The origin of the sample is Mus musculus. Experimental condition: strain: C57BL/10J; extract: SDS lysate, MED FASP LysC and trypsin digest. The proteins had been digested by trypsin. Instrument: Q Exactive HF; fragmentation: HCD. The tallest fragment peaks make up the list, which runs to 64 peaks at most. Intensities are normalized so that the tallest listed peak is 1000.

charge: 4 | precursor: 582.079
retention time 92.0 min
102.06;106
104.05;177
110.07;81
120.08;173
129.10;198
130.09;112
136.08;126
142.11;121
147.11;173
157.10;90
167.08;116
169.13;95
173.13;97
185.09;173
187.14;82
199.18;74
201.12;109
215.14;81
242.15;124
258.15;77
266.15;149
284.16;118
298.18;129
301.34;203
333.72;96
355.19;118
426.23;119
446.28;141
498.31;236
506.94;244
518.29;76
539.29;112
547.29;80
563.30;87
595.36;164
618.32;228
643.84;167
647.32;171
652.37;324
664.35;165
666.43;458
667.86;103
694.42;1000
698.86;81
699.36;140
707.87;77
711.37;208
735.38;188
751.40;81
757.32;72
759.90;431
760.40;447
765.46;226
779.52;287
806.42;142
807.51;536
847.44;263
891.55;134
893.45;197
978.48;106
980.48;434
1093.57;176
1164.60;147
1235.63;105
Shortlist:
- VRLEPVLPSVAALSSAATMERK - 99%
Modifications: none
Monoisotopic mass: 2324.2886 Da
Bonds covered: 16 of 21
From protein: Arf-GAP with coiled-coil, ANK repeat and PH domain-containing protein (Acap3, Q6NXL5)
Residues: 554-575
Organism: Mus musculus
Order not fixed by the main ion series: V1-E4, M19-R21
Explained peaks: 694.42 (b6), 807.51 (b7), 666.43 (a6), 760.40 (y15++ M+1), 980.48 (y9), 759.90 (y15++), 779.52 (a7), 506.94 (y15+++), 498.31 (b4), 618.32 (y12++), 711.37 (y14++), 129.10 (y1-H2O), 893.45 (y8), 735.38 (y6), 104.05 (Imm-M), 1093.57 (y10), 120.08 (b2-NH3++), 185.09 (PS internal), 147.11 (y1), 647.32 (y5-NH3), 664.35 (y5), 595.36 (b5), 266.15 (PSV-H2O internal), 1164.60 (y11), 806.42 (y7), 298.18 (b5++), 242.15 (VAA internal), 355.19 (PSVA internal), 284.16 (PSV internal), 167.08 (PS-H2O internal), 130.09 (y1-NH3), 201.12 (LS internal), 102.06 (Imm-E), 1235.63 (y12), 667.86 (y13++), 173.13 (LS-CO internal), 157.10 (PS-CO internal), 563.30 (y4), 547.29 (y10++), 258.15 (SVA internal)
Probable second peptide in the scan: KPSPEILMSLEELEK, charge 3, m/z 581.65; its peaks: 518.29 (y4), 652.37 (b6), 847.44 (y7), 978.48 (y8)